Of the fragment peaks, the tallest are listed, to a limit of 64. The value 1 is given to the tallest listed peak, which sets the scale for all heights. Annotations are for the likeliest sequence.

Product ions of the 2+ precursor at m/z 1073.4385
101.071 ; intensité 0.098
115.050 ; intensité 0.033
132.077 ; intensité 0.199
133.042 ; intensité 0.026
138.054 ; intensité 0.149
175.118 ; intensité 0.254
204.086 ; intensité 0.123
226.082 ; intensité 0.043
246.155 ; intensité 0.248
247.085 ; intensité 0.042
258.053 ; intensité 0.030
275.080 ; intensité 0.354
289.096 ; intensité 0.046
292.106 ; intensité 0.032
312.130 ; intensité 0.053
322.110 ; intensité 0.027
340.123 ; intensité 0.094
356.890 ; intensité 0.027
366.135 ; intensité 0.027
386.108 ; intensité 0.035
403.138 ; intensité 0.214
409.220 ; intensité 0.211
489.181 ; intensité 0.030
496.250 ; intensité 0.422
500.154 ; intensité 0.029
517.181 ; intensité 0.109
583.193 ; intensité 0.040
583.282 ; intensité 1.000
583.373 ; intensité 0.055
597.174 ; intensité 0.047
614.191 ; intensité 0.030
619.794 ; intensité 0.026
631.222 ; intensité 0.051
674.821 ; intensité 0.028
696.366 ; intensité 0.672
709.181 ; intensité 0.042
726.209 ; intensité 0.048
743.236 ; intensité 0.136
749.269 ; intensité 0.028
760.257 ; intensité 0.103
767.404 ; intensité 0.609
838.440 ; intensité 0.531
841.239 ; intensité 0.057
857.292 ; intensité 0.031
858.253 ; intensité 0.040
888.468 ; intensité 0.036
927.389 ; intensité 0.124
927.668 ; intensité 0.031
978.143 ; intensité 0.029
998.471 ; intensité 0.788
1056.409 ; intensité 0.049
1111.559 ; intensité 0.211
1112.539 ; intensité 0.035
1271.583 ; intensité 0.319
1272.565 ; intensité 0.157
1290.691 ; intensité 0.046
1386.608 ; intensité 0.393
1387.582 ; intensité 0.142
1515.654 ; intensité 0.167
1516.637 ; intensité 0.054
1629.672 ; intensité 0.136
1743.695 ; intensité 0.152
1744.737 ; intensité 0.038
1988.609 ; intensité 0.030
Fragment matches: y1 +R 175.118, y2 +A 246.155, y3 +Y 409.220, y4 +S 496.250, y5 +S 583.282, y6 +L 696.366, y7 +A 767.404, y8 +A 838.440, y9 +C[Carbamidomethyl] 998.471, y10 +L 1111.559, y11 +C[Carbamidomethyl] 1271.583, y12 +D 1386.608, y13 +E 1515.654, b2 +NC[Carbamidomethyl] 275.080, b3 +Q 403.138, b4 +N 517.181, b5 +N 631.222, b6 +E 760.257, y16-H2O²⁺ 927.389, b2-NH3 258.053, b3-NH3 386.108, b4-NH3 500.154, b5-NH3 614.191, b6-NH3 743.236, a2 247.085, internal C[Carbamidomethyl]Q 289.096, imm Q 101.071, imm C(cam) 133.042
Peptide: NC[Carbamidomethyl]QNNEDC[Carbamidomethyl]LC[Carbamidomethyl]AALSSYAR (near certain)
Modifications: carbamidomethylation on C2, carbamidomethylation on C8 and carbamidomethylation on C10; Elemental formula: C83H132N28O33S3; Explained intensity: 77%; Bond coverage: 16 of 17; Measured neutral mass: 2144.862 Da; Order taken from the database: N1-C2

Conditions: Species: Homo sapiens. The data were collected using HCD fragmentation.